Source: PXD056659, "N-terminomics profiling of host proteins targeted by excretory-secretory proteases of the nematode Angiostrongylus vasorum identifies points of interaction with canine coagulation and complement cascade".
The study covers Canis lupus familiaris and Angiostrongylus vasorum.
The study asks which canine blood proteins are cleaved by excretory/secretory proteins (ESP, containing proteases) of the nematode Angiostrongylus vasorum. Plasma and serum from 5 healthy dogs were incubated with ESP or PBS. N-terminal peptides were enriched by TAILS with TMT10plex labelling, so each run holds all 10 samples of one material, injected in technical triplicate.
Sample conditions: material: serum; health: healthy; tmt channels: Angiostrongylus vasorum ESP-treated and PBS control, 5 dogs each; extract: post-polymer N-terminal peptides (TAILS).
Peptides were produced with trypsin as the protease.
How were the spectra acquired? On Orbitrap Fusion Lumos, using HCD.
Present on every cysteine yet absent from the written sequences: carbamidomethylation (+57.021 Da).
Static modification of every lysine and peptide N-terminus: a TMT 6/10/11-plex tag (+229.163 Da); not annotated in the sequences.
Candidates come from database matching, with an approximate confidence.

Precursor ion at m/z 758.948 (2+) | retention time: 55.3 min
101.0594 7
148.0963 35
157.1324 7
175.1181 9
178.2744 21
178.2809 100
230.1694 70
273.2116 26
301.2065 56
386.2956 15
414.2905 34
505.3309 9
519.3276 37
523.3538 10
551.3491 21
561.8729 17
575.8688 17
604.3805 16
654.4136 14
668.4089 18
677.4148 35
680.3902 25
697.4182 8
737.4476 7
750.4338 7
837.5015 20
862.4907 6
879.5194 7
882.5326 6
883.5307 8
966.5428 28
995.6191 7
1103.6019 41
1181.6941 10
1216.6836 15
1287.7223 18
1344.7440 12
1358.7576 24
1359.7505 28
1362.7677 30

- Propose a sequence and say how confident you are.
  AIHEKLGQY [99%]

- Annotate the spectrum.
  837.50: y5
966.54: y6
1103.60: y7
1216.68: y8
301.21: b1
414.29: b2
551.35: b3
680.39: b4
519.33: b5++
575.87: b6++
604.38: b7++
668.41: b8++
273.21: a1
386.30: a2
523.35: a3
750.43: precursor-NH3++
737.45: int. IHEK
230.17: tag ion